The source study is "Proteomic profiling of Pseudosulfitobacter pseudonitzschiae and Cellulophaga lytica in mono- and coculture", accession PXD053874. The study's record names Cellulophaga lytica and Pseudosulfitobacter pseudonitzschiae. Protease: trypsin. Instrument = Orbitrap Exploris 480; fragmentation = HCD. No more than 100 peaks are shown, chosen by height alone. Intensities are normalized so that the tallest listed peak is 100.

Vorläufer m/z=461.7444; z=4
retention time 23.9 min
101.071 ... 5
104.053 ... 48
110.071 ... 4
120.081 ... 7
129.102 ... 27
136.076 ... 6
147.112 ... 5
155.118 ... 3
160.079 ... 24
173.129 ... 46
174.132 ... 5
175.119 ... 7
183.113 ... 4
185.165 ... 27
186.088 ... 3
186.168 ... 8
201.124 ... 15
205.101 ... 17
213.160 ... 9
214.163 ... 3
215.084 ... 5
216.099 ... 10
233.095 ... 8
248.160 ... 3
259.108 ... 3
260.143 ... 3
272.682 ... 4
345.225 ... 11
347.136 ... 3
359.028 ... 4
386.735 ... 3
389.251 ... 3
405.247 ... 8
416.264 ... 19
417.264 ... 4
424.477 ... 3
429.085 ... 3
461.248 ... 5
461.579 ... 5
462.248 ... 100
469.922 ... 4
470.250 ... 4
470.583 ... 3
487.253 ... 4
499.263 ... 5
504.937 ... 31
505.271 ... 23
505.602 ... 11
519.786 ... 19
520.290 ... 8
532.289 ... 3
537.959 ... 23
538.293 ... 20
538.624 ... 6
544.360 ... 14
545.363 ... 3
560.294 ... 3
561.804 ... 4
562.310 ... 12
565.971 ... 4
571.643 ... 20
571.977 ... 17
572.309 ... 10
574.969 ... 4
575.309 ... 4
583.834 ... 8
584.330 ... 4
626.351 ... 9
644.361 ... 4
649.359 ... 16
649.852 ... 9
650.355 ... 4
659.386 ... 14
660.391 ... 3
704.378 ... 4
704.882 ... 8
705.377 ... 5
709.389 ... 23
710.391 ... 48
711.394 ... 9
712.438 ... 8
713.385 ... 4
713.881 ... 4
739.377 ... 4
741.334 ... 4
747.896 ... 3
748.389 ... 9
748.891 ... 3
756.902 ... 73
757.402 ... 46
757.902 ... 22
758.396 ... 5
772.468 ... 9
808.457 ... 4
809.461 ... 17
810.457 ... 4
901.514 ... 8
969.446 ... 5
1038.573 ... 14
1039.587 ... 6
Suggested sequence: MTVSQMKHEIDKAGLR [0.99]
Modifications: none | Molecular formula: C77H134N24O24S2 | Calculated monoisotopic mass: 1842.9444 Da | Intensity explained: 58% | Protein match: PASTA domain containing protein (Celly_0564, F0RAK6) | Residues: 65-80 | Stretches of unproven order: G14-L15
Explained peaks: immonium Q (101.071), immonium M (104.053), immonium H (110.071), int TV-CO (173.129), int TV-CO 13C (174.132), y1 (175.119), int TV-H2O (183.113), int TV (201.124), a2 (205.101), b2-H2O (215.084), int SQ (216.099), b2 (233.095), int MK (260.143), y5^2 (272.682), y3 (345.225), int SQM (347.136), y7^2 (386.735), y4 (416.264), y4 13C (417.264), y13^3 (504.937), y13^3 13C (505.271), y13^3 13C2 (505.602), y9^2 (519.786), y9^2 13C (520.290), y14^3 (537.959), y14^3 13C (538.293), y14^3 13C2 (538.624), y5 (544.360), y5 13C (545.363), y15^3 (571.643), y15^3 13C (571.977), y15^3 13C2 (572.309), y10^2 (583.834), y11^2 (649.359), y6 (659.386), y6 13C (660.391), y12-H2O^2 (704.378), y12-NH3^2 (704.882), y12^2 (713.385), y12^2 13C (713.881), y13-H2O^2 (747.896), y13-NH3^2 (748.389), y13-NH3^2 13C (748.891), y13^2 (756.902), y13^2 13C (757.402), y13^2 13C2 (757.902), y7 (772.468), y8 (901.514), y9 (1038.573)